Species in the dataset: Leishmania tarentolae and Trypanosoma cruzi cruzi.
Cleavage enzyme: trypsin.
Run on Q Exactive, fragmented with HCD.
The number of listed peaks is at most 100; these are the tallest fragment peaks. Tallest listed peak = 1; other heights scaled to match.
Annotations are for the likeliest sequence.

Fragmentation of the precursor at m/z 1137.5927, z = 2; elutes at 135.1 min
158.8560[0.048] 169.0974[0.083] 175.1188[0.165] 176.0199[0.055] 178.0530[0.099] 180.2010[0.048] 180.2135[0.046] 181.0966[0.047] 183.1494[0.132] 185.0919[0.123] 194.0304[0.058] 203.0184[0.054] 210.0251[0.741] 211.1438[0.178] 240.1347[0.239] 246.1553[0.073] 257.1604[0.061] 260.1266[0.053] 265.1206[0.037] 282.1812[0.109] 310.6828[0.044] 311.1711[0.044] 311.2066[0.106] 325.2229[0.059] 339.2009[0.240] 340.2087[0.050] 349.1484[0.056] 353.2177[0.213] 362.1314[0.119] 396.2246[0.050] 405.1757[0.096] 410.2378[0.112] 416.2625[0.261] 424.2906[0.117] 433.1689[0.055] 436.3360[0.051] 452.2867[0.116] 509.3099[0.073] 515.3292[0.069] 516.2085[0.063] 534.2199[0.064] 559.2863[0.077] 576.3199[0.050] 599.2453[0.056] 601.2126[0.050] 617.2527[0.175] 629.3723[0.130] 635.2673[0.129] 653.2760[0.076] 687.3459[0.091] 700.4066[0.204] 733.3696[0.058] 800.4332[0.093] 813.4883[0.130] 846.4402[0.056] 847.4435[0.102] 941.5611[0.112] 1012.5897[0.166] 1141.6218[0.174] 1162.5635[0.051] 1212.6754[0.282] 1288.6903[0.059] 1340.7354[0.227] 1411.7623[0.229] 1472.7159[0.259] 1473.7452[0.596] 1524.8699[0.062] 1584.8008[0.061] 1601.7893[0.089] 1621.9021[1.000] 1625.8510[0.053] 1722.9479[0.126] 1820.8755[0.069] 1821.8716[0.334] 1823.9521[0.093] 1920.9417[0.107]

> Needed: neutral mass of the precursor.
2273.171 Da; that is (m/z − 1.00728) times 2.

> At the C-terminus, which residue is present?
Arginine, written R.

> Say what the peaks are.
y1	175.1188
y2	246.1553
y4	416.2625
y5	515.3292
y6	629.3723
y7	700.4066
y8	813.4883
y9	941.5611
y10	1012.5897
y11	1141.6218
y12	1212.6754
y13	1340.7354
y14	1411.7623
y16	1621.9021
y17	1722.9479
b6	653.2760
b3-18	362.1314
b4-18	433.1689
b5-18	534.2199
b6-18	635.2673
a2	265.1206
int. PLA	282.1812
int. PLAQ	410.2378

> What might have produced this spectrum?
EYSATTPLAQAEAQIANVGLAR (near certain, 99%)